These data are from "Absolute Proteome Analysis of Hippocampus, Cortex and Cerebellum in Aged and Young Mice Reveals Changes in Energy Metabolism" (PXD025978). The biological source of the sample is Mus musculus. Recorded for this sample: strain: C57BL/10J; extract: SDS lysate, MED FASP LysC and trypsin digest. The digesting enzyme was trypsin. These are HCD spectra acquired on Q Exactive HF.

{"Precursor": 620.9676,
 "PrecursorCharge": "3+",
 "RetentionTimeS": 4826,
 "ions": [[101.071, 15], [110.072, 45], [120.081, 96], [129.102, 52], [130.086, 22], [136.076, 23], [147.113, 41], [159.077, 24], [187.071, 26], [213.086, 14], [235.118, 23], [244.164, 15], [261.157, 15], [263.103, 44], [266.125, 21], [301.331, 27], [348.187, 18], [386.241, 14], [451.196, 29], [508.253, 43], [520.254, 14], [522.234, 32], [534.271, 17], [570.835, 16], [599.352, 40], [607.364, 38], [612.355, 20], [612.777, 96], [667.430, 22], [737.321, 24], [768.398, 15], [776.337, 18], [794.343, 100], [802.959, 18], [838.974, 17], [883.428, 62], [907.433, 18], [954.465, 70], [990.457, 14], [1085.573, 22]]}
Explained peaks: y1 +K (147.11), y2 +N (261.16), y3 +S (348.19), y4 +C (451.20), y5 +A (522.23), y7 +SQ (737.32), y8 +G (794.34), y9 +L (907.43), b2 +HQ (266.13), b4 +LE (508.25), b6 +IF (768.40), b7 +D (883.43), b8 +A (954.47), b9 2+ +L (534.27), y1-H2O (129.10), y1-NH3 (130.09), y8-H2O (776.34), DA-CO internal (159.08), DA internal (187.07), FD internal (263.10), Imm-Q (101.07), Imm-H (110.07), Imm-F (120.08)
Best hit: HQLEIFDALGSQACSNK (prob. 0.99)
Modifications: none
Chemical formula: C79H125N23O27S
Precursor error: -1.4 ppm
Explained intensity: 66%
Bond coverage: 12 of 16
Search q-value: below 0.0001
Source protein: Microtubule-actin cross-linking factor 1, isoforms 1/2/3/4 (Macf1, Q9QXZ0)
Protein positions: 4995-5011
Residues whose order the peaks leave open: H1-Q2, L3-E4, I5-F6, S11-Q12